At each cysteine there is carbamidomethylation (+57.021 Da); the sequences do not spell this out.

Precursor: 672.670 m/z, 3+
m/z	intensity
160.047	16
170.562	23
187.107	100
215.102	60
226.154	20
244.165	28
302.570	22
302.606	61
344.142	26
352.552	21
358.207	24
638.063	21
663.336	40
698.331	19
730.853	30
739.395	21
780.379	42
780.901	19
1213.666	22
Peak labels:
  244.165 y2
  358.207 y3
  739.395 y7
  730.853 y13 2+
  215.102 b2
  344.142 b3
  226.154 y2-H2O
  187.107 a2
Putative peptide: DVEIVSCHSLHGPQVNPK
Confidence: 90%
Other possibilities: none found
Modifications: only the fixed ones
Molecular formula: C86H138N26O28S
Theoretical neutral mass: 2014.9895 Da
Matched intensity: 50%
Bonds covered: 6 of 17
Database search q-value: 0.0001
Protein's organism: Aspergillus brasiliensis
Order taken from the database: D1-V2, I4-V5, S6-H11, G12-V15, P17-K18

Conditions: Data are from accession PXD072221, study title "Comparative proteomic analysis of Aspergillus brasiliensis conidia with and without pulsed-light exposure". Source species: Aspergillus brasiliensis CBS 101740. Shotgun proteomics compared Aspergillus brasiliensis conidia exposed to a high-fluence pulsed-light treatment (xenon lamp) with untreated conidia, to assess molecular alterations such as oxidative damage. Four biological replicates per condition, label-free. Recorded for this sample: strain: CBS 101740; material: conidia; treatment: untreated control; dose: 0 J/cm2. The peptides come from proteins digested with trypsin. Data acquired on Q Exactive HF.